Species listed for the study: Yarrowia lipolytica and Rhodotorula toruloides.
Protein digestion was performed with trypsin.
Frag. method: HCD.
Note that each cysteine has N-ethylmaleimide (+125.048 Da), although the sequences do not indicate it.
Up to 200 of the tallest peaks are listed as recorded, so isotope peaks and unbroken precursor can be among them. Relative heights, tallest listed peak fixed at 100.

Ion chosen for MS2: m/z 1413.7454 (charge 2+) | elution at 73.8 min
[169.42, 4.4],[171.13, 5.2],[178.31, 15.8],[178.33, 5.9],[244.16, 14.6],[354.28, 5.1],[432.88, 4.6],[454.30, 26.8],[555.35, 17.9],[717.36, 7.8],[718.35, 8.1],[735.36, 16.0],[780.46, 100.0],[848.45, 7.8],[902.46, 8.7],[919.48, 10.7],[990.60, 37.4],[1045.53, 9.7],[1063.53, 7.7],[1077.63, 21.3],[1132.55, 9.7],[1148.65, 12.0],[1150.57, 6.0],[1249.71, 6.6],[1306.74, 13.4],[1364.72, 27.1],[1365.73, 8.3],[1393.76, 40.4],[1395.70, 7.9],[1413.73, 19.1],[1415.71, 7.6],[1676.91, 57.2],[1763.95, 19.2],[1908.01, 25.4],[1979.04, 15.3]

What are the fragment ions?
{"780.46": "y8+", "1676.91": "y18+", "1393.76": "y15+", "990.60": "y10+", "454.30": "y4+", "1908.01": "y21+", "1077.63": "y11+", "1763.95": "y19+", "1413.73": "parent++", "555.35": "y5+", "735.36": "b7+", "1979.04": "y22+", "244.16": "y2+", "1306.74": "y14+", "1148.65": "y12+", "919.48": "b9+", "1132.55": "b12-H2O+", "1045.53": "b11-H2O+", "902.46": "b9-NH3+", "718.35": "b7-NH3+", "717.36": "b7-H2O+", "848.45": "b8+", "1063.53": "b11+", "1415.71": "b15-H2O+", "1249.71": "y13+", "1150.57": "b12+"}

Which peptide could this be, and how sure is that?
FLSTTNALAGSSPSVSGTASPIPGATPLPK
Confidence: confident
Other contenders: none in contention

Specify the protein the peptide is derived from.
WD40-repeat-containing domain protein (AAT19DRAFT_13671, A0A2T0ACB2, Rhodotorula toruloides), residues 125 to 154; the same sequence is also encoded elsewhere (other genes: 1).

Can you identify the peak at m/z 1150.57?
Peak m/z 1150.57 -> b12+: the first 12 residues (FLSTTNALAGSS), charge 1+.

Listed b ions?
b7, b8, b9, b11 and b12.

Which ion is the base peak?
m/z 780.46 is labelled y8+, which refers to the last 8 residues (PGATPLPK), charge 1+.